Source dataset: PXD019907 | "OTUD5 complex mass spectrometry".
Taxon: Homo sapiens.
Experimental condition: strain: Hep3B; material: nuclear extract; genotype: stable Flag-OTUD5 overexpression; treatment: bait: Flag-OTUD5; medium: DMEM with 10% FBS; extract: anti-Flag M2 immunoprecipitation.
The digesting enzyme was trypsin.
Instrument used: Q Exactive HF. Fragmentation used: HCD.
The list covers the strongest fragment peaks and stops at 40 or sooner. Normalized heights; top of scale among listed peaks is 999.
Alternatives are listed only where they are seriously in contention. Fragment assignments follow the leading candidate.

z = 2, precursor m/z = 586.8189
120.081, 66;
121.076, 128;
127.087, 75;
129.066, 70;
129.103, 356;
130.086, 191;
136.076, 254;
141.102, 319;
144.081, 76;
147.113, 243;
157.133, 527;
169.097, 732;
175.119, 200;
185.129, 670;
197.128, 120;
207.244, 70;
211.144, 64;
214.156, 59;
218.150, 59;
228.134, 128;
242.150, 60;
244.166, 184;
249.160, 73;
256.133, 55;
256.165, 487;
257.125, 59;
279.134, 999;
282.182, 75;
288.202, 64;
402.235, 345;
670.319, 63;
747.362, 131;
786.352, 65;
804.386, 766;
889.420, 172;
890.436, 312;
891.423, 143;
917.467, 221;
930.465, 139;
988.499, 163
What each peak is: 147.113 -> y1, 218.150 -> y2, 402.235 -> y4, 747.362 -> y8, 804.386 -> y9, 917.467 -> y10, 988.499 -> y11, 185.129 -> b2, 256.165 -> b3, 129.103 -> y1-18, 130.086 -> y1-17, 157.133 -> a2, 228.134 -> int(LGG), 242.150 -> int(ALG)
Hits:
- LAALGGNSSPSAK (very strong, 99%)
Mods: none
Formula: C49H85N15O18
Precursor mass error: +3.0 ppm
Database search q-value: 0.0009
Organism: Homo sapiens
Observed mass: 1171.623 Da
Peptide ends: one end was not made by the enzyme
Residues whose order the peaks leave open: L1-A2, G6-S9, P10-S11